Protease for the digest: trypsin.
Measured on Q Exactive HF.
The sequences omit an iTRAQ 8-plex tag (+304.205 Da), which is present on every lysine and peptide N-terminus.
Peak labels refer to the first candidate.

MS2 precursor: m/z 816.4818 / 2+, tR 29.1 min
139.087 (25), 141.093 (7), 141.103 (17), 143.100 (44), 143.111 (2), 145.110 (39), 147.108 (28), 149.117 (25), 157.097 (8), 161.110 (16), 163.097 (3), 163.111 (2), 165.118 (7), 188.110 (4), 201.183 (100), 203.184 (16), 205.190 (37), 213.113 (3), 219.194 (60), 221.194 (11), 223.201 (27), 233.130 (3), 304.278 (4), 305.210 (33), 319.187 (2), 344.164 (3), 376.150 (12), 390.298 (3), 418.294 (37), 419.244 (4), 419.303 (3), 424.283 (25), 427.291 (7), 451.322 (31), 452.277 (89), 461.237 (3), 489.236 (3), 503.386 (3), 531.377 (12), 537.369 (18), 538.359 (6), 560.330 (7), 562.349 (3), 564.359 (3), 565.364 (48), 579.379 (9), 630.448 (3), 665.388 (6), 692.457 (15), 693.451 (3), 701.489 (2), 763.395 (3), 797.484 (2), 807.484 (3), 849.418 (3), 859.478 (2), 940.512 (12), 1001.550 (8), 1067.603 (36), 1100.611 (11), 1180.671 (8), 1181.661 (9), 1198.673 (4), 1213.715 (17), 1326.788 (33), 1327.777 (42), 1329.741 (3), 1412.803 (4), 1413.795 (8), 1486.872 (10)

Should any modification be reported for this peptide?
No.

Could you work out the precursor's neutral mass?
From (m/z − 1.00728) × 2 we get 1630.949 Da.

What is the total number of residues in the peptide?
Its length is 8 residues.

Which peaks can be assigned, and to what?
305.210	intact tag
376.150	int PYD
424.283	a1
451.322	y1
452.277	b1
489.236	int LPYD
537.369	a2
562.349	y2-NH3
565.364	b2
579.379	y2
692.457	y3
807.484	y4
940.512	b5
1067.603	y6
1180.671	y7
1181.661	b7

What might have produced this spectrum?
FLPYDIQK
Posterior probability: 99%